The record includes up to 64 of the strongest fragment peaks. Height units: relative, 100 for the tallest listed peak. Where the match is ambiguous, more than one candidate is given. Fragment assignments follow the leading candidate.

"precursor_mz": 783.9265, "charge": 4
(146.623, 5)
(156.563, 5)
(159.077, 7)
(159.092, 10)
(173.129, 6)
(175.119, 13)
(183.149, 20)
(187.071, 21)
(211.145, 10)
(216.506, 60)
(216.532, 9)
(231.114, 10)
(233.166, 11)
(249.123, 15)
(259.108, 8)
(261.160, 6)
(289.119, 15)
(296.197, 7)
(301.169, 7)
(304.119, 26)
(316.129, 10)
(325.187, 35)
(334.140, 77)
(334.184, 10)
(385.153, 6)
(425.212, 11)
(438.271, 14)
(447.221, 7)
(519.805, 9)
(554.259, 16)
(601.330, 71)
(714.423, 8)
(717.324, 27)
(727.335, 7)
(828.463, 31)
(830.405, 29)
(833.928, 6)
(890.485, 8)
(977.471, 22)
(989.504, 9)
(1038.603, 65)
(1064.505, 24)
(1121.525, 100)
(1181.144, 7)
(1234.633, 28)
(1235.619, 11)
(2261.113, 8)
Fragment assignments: y1+ +R 175.12, y5+ 601.33, y5++ 301.17, y6+ +L 714.42, y7+ +N 828.46, y9+ +PL 1038.60, y9++ 519.81, b14++ 833.93, b15++ +L 890.49, b17-H2O++ 989.50, internal PLN 325.19, internal PLNL 438.27
Peptide matches:
1) KLHNLSFLYLDHNALESVPLNLPESLR	0.90
Modifications: none
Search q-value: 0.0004
Protein's organism: Bos taurus
Precursor neutral mass: 3131.677 Da
Order not fixed by the main ion series: K1-A14, E16-V18, P19-L20, P23-L26

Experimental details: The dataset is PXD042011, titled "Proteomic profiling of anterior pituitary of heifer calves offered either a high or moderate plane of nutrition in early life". Source organism: Bos taurus. Frozen pituitary tissue was bead-homogenised and the protein extracted, then digested with the PreOmics iST kit. Label-free LC-MS/MS used an M-Class UPLC coupled to a Q Exactive HF-X in random order. Proteins were quantified with MaxQuant. Conditions of this sample: material: anterior pituitary; time: 21 weeks of age. Proteins were subjected to digestion with trypsin. Tandem mass spectra were obtained by HCD.